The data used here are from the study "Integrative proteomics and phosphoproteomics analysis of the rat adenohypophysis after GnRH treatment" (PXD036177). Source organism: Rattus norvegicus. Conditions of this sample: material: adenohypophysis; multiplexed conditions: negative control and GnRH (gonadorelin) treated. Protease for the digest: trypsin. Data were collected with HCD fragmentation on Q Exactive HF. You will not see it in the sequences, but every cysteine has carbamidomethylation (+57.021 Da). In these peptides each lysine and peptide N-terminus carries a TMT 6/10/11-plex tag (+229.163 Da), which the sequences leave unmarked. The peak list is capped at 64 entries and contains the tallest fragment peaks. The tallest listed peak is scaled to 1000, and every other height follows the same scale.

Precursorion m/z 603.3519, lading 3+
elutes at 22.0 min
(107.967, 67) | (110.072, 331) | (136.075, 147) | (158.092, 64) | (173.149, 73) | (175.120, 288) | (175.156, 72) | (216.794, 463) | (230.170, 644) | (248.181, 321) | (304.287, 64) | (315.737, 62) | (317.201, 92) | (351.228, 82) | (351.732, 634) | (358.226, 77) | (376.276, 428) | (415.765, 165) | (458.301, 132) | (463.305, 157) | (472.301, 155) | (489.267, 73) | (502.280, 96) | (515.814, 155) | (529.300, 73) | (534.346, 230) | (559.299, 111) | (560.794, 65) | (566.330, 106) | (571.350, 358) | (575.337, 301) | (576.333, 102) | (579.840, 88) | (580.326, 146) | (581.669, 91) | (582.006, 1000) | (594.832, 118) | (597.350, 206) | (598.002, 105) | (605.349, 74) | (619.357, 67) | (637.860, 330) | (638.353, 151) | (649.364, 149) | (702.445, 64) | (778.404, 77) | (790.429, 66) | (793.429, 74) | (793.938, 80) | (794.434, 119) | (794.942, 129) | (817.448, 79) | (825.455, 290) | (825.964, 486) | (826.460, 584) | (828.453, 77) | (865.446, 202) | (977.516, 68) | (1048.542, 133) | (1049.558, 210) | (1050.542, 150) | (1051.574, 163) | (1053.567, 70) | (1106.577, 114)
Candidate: KDQLSEDASK
Match confidence: 99%
Elemental formula: C69[13C]12H137N16[15N]3O26; Mass error: +2.4 ppm; Intensity explained: 31%; Bond coverage: 8 of 9; Neutral mass: 1807.034 Da
Ion assignments: 230.170 is cleaved tag | 351.732 is b2^2 | 376.276 is y1 | 415.765 is b3^2 | 463.305 is y2 | 472.301 is b4^2 | 515.814 is b5^2 | 534.346 is y3 | 597.350 is precursor-H2O^3 | 637.860 is b7^2 | 649.364 is y4 | 702.445 is b2 | 778.404 is y5 | 865.446 is y6 | 1106.577 is y8